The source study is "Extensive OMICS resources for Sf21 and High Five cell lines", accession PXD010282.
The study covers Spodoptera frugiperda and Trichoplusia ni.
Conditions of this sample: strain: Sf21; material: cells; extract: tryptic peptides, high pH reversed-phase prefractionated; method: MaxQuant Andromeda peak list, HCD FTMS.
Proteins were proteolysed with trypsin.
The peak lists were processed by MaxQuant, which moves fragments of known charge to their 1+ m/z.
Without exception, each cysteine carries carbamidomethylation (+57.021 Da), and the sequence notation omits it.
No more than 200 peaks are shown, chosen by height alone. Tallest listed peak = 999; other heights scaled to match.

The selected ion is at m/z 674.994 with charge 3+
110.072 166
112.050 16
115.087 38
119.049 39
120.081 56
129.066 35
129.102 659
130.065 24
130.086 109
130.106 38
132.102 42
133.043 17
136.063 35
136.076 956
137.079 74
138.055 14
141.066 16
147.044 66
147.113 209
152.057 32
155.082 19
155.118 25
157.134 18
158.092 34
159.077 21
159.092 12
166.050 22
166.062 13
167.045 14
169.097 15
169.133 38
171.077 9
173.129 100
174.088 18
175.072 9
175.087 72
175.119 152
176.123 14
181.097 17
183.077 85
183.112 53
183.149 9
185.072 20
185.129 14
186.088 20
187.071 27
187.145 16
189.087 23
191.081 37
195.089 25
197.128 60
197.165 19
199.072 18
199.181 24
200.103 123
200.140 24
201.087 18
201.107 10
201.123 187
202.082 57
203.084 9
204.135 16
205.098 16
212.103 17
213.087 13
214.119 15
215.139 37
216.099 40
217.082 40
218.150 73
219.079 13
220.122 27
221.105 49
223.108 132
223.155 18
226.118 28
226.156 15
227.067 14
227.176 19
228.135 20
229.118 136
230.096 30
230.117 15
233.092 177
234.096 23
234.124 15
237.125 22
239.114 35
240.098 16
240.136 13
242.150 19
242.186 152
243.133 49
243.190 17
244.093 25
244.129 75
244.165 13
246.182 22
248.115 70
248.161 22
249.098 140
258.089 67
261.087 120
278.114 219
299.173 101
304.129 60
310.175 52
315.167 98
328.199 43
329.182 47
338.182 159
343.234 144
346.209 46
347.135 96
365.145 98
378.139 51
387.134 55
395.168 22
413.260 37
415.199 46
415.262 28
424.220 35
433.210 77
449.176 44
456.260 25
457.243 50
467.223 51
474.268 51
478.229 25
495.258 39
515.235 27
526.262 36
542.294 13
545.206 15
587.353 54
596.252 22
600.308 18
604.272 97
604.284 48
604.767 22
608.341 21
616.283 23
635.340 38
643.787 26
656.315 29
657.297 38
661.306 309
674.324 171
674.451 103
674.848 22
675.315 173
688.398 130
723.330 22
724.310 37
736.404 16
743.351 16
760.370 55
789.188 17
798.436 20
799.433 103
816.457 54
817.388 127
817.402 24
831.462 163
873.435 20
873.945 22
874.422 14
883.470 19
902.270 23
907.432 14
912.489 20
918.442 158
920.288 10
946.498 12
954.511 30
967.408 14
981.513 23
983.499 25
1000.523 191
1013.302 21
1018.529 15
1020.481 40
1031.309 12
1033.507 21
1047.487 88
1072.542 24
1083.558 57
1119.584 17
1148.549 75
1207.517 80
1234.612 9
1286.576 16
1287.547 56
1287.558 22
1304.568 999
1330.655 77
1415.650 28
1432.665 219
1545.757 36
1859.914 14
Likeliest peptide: YNSILKPCETGVGHEYR (prob. 0.99)
Elemental formula: C88H135N25O28S
Bonds covered: 16 of 16
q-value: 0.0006
Neutral mass: 2021.960 Da
Order not fixed by the main ion series: none
Assigned peaks:
| m/z | ion |
|---|---|
| 110.072 | Imm-H |
| 133.043 | Imm-C(cam) |
| 136.076 | Imm-Y |
| 137.079 | Imm-Y isotope |
| 141.066 | TG-H2O internal |
| 158.092 | y1-NH3 |
| 159.077 | TG internal |
| 173.129 | SI-CO internal |
| 174.088 | NS-CO internal |
| 175.119 | y1 |
| 176.123 | y1 isotope |
| 183.112 | SI-H2O internal |
| 195.089 | GH internal |
| 199.181 | IL-CO internal |
| 201.123 | SI internal |
| 202.082 | NS internal |
| 203.084 | NS internal isotope |
| 214.119 | GVG internal |
| 226.156 | KP internal |
| 227.176 | IL internal |
| 230.096 | PC-CO internal |
| 242.186 | LK internal |
| 243.190 | LK internal isotope |
| 258.089 | PC internal |
| 261.087 | b2-NH3 |
| 278.114 | b2 |
| 315.167 | NSI internal |
| 338.182 | y2 |
| 347.135 | b3-H2O |
| 365.145 | b3 |
| 387.134 | PCE internal |
| 467.223 | y3 |
| 478.229 | b4 |
| 545.206 | PCETG internal |
| 604.284 | y4 |
| 643.787 | y11-H2O++ |
| 661.306 | y5 |
| 743.351 | y6-NH3 |
| 760.370 | y6 |
| 799.433 | b7-NH3 |
| 816.457 | b7 |
| 817.388 | y7 |
| 873.435 | y15++ |
| 873.945 | y15++ isotope |
| 918.442 | y8 |
| 1047.487 | y9 |
| 1207.517 | y10 |
| 1287.547 | y11-NH3 |
| 1304.568 | y11 |
| 1415.650 | y12-NH3 |
| 1432.665 | y12 |
| 1545.757 | y13 |
| 1859.914 | y16 |